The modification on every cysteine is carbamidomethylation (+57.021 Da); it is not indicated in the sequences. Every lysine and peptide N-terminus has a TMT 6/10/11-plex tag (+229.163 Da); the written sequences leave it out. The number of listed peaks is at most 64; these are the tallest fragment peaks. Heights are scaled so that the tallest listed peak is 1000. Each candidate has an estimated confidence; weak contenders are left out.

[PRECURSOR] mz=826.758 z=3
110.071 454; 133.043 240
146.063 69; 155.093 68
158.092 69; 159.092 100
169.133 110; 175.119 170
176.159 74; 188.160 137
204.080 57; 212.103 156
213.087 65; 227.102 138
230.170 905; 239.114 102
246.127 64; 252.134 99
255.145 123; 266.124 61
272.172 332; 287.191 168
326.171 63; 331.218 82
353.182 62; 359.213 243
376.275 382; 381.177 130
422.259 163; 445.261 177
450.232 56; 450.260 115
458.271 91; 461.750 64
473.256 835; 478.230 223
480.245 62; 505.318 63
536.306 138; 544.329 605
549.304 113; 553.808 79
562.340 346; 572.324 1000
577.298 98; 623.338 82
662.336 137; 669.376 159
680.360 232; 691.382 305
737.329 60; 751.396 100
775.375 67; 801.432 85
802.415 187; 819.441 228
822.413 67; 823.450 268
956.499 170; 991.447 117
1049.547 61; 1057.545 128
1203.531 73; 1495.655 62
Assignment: ENVPPGPEVCITHQEGEK
Match confidence: near certain
Modifications: only the fixed ones; Formula: C101[13C]8H174N26[15N]2O35S; Intensity explained: 68%; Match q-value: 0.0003; Protein match: LIM domain and actin-binding protein 1 (LIMA1, Q9UHB6); Observed mass: 2477.252 Da; Stretches of unproven order: P5-G6, P7-E8, V9-I11
Peak labels: imm(H) at 110.071, imm(C(cam)) at 133.043, internal PE at 227.102, intact tag at 230.170, internal TH at 239.114, internal PPG at 252.134, internal HQ at 266.124, internal PEV at 326.171, a1 at 331.218, b1 at 359.213, y1 at 376.275, internal PGPE at 381.177, a2 at 445.261, b2 at 473.256, internal PPGPE at 478.230, internal PGPEV at 480.245, y2 at 505.318, a3 at 544.329, y3 at 562.340, b3 at 572.324, internal PPGPEV at 577.298, b4 at 669.376, y4 at 691.382, y5-18 at 801.432, y5-17 at 802.415, y5 at 819.441, b6 at 823.450, y6 at 956.499, b8 at 1049.547, y7 at 1057.545

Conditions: The sample was taken from Homo sapiens. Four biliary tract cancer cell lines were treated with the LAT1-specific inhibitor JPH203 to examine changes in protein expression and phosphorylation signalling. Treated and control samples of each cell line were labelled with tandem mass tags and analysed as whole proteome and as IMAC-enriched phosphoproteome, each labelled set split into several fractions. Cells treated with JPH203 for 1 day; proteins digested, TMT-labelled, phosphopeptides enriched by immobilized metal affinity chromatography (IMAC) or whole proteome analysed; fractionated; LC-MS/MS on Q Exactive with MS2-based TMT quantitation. Sample details: strain: KKU-213; material: biliary tract cancer cells; extract: whole proteome. The protease here was trypsin. Spectra were acquired on Q Exactive.